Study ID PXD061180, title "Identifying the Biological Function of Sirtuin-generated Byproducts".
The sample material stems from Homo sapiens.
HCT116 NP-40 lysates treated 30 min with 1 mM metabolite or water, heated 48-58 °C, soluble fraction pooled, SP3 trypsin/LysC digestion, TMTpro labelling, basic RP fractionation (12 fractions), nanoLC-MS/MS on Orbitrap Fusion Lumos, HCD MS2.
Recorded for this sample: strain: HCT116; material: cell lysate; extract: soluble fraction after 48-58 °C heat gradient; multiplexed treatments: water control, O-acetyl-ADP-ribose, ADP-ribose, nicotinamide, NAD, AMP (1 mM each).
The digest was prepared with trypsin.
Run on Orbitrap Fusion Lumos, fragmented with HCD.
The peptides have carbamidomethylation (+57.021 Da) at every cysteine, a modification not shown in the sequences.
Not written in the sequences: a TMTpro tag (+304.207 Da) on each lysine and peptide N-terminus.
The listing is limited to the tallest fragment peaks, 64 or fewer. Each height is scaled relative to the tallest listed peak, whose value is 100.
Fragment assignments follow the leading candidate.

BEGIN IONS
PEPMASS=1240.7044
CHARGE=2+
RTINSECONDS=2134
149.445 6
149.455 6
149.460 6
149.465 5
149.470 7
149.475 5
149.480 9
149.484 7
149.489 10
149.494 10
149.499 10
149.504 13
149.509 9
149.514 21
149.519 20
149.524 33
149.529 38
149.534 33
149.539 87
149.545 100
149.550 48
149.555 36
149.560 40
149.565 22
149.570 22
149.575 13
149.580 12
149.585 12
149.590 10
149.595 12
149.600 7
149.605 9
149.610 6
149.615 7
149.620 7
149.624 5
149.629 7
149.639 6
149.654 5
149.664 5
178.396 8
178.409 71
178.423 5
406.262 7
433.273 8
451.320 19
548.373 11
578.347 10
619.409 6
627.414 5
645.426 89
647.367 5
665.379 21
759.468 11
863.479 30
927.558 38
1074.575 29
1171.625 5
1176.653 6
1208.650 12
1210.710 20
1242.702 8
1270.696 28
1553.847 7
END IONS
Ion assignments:
406.262 b1
451.320 y1
548.373 y2
578.347 b3
627.414 y3-H2O
645.426 y3
647.367 b4-H2O
665.379 b4
759.468 y4
863.479 b6
927.558 y6
1074.575 b8
1171.625 b9
1210.710 y9
1242.702 a10
1270.696 b10
1553.847 b13
Call: TATSPTPNPVPSVPANPPK, secure, 99%
Modified residues: only the fixed ones
Elemental formula: C99[13C]14H184N24[15N]4O33
Mass error: +0.4 ppm
Matched intensity: 29%
Cleavages seen: 12 of 18
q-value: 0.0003
Species: Homo sapiens
Measured neutral mass: 2479.394 Da
Termini: one end was not made by the enzyme